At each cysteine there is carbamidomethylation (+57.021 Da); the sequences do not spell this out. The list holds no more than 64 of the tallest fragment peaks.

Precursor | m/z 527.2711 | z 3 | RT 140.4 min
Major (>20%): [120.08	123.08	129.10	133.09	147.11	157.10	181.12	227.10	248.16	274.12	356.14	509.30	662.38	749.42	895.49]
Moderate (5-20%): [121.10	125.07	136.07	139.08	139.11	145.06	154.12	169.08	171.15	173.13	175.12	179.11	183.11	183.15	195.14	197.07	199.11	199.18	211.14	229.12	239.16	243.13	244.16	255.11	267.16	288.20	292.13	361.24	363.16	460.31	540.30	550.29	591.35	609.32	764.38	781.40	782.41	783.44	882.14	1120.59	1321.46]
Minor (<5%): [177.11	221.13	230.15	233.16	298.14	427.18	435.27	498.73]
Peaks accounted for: {"120.08": "imm F", "129.10": "y1-18", "145.06": "b1", "147.11": "y1", "181.12": "y3(2+)", "230.15": "y2-18", "248.16": "y2", "274.12": "b2-18", "292.13": "b2", "298.14": "int(APE)", "356.14": "int(PEE)", "361.24": "y3", "363.16": "b3", "427.18": "int(APEE)", "460.31": "y4", "591.35": "y5", "609.32": "y11(2+)", "662.38": "y6", "749.42": "y7", "1120.59": "y10"}
Peptide matches:
* [+43.0058]-TFAPEEISAMVLTK (99%)
Mods: carbamylation on the N-terminus
Molecular formula: C70H114N16O23S
Precursor error: -3.1 ppm
Explained intensity: 48%
Taxon: Homo sapiens
Order not shown by the fragments: E5-I7

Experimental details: Derived from Homo sapiens. Sample conditions: run type: fraction series; strain: HEK293; material: cells; dose: 1 mg peptide; fraction: 01. The peptides come from proteins digested with trypsin. Ion dissociation was performed by HCD.